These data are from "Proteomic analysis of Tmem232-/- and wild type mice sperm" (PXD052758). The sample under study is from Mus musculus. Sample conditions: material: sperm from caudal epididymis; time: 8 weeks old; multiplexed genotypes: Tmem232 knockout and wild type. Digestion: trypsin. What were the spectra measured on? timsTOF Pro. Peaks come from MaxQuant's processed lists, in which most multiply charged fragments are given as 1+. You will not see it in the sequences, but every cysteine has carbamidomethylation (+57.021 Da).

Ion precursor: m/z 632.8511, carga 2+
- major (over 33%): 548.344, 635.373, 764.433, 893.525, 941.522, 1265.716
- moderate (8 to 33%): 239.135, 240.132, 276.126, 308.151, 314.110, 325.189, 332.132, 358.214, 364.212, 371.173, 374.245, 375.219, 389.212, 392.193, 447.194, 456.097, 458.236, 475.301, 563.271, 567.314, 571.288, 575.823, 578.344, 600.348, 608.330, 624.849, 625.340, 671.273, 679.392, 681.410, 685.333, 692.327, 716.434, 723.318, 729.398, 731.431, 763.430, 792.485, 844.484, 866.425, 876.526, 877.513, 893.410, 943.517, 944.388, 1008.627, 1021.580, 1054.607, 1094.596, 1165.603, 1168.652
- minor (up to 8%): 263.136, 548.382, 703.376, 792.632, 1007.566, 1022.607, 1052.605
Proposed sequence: GLSMLQLFIDK [90%]
Mods: none; Theoretical neutral mass: 1263.6897 Da; Precursor error: -1.6 ppm
Peak assignments:
b3-H2O 240.132
b4-H2O 371.173
y3 375.219
y5 635.373
y6 763.430
y7 876.526
y8 1007.566
y9 1094.596